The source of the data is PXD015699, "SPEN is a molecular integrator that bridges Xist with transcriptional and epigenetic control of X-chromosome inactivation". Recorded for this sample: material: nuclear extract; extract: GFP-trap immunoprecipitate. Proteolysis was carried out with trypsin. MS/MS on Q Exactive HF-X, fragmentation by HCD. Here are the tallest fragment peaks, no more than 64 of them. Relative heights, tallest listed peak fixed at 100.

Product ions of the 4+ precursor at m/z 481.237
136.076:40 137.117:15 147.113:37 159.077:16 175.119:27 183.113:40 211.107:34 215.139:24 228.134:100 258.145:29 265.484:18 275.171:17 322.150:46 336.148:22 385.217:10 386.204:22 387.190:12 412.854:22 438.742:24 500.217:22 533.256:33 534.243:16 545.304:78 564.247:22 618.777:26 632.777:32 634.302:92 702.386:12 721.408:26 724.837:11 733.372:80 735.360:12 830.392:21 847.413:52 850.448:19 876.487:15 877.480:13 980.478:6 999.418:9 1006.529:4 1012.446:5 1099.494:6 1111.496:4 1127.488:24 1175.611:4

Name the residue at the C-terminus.
K, that is, lysine.

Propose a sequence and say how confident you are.
DFRDHAEQQHIAAQQK (very strong)

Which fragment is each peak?
147.113 y1, 258.145 y2-NH3, 275.171 y2, 336.148 b5^2, 385.217 y3-H2O, 386.204 y3-NH3, 500.217 b8^2, 545.304 y5, 564.247 b9^2, 632.777 b10^2, 724.837 b12^2, 999.418 b8, 1099.494 a9, 1127.488 b9

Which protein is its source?
SOSS complex subunit C (Inip, Q3TXT3), residues 54 to 69.

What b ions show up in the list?
b5, b8, b9, b10 and b12.

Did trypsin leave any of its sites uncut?
1 altogether: after R3.

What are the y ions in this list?
y1, y2 and y5.